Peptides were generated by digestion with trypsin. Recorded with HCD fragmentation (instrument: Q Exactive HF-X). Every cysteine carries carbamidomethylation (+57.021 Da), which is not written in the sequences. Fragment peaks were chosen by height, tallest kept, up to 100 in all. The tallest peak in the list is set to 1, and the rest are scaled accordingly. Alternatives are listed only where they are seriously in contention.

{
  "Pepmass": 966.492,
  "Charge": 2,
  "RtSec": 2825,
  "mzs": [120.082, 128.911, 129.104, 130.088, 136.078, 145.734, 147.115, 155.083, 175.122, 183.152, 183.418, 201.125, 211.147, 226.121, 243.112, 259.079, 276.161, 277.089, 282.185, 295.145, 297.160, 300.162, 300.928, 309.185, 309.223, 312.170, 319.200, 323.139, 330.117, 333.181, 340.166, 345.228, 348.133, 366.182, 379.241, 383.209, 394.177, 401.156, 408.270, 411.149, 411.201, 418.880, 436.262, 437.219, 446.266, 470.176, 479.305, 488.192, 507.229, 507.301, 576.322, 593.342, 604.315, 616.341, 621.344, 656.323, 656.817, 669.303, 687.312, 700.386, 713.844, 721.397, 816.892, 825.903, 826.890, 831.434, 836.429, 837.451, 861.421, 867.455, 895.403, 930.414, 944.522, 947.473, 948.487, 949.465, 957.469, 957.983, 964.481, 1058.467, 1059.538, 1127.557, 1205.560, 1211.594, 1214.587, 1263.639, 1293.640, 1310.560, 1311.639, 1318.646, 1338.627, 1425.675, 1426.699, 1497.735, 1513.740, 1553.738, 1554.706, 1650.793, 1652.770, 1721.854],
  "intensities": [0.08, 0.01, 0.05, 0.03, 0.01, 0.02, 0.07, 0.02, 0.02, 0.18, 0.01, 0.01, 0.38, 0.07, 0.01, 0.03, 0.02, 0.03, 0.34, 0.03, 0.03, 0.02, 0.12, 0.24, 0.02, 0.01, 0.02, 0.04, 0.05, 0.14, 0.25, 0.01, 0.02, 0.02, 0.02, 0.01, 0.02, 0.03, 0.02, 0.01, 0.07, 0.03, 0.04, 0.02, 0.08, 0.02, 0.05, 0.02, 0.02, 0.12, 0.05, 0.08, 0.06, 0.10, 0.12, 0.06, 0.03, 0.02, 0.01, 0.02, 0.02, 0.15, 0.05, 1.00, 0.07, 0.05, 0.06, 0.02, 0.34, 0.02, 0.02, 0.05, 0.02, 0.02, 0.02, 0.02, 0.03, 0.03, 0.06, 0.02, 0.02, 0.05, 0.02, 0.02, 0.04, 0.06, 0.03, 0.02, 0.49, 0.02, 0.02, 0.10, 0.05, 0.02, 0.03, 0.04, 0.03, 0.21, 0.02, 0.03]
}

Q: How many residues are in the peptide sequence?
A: Peptide length = 19 residues.

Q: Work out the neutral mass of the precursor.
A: 1930.969 Da [(m/z − 1.00728) × 2].

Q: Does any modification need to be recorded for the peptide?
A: No, nothing to report.

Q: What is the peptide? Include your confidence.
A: PLAPGANPSYQDGAFLGEK [secure, 99%]

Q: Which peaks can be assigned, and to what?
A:
* 825.903 = y16 2+
* 1311.639 = y12
* 211.147 = b2
* 282.185 = b3
* 861.421 = y17 2+
* 340.166 = int. PGAN
* 1650.793 = y16
* 183.152 = a2
* 721.397 = y7
* 333.181 = y3
* 621.344 = b7
* 507.301 = b6
* 1425.675 = y13
* 120.082 = imm(F)
* 593.342 = y5
* 446.266 = y4
* 226.121 = int. APG
* 147.115 = y1
* 604.315 = b7-NH3
* 964.481 = y9
* 656.323 = y12 2+
* 836.429 = y8
* 1127.557 = y10
* 129.104 = y1-H2O
* 816.892 = y16-H2O 2+
* 479.305 = a6
* 436.262 = b5
* 1553.738 = y15
* 1214.587 = y11
* 130.088 = y1-NH3
* 957.983 = precursor-NH3 2+
* 1293.640 = y12-H2O
* 297.160 = int. APGA
* 155.083 = int. PG
* 700.386 = b8-H2O
* 276.161 = y2
* 437.219 = int. PGANP
* 1211.594 = b12
* 379.241 = b4
* 300.162 = int. LGE
* 243.112 = int. GAN
* 136.078 = imm(Y)

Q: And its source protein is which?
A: Formate acetyltransferase (pflB, A0AAW8RFT6, Carnobacterium divergens), residues 617 to 635 (not unique: other genes encoding it, 1).

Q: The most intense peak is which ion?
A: The peak at m/z 825.903 comes from y16 2+, that is, the last 16 residues (PGANPSYQDGAFLGEK), charge 2+.

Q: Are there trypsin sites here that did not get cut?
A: None.